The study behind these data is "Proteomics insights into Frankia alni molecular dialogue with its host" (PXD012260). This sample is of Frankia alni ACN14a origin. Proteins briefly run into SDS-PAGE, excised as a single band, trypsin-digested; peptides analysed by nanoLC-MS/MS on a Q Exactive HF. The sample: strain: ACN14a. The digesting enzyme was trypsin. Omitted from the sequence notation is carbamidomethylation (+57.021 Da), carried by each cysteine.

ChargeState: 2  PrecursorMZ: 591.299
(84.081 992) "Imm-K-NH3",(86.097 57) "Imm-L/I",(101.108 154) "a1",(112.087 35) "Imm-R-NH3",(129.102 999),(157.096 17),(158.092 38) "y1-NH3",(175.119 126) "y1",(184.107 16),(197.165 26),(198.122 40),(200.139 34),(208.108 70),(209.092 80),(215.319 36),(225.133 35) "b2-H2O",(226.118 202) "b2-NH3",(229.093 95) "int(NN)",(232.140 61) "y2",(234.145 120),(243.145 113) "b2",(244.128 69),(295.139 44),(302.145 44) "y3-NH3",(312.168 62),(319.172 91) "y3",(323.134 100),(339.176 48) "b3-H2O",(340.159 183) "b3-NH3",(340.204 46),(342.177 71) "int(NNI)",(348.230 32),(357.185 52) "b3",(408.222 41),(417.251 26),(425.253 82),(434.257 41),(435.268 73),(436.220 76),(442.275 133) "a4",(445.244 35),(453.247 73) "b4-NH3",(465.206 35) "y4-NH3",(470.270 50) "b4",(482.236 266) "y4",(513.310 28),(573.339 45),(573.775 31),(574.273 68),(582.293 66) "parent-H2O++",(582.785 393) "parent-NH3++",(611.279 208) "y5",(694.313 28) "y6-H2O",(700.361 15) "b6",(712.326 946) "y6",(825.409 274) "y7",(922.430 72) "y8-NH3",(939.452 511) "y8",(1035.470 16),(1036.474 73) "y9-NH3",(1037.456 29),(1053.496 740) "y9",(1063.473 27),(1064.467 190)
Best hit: KNNITEYSGR
Conf.: very strong, 99%
Modifications: none; Molecular formula: C49H80N16O18; Calculated monoisotopic mass: 1180.5836 Da; Intensity explained: 71%; Bonds covered: 9 of 9; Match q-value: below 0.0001; Source protein: Dihydrolipoyl dehydrogenase (lpd, Q0RJR2); Position in protein: 89-98; Observed mass: 1180.583 Da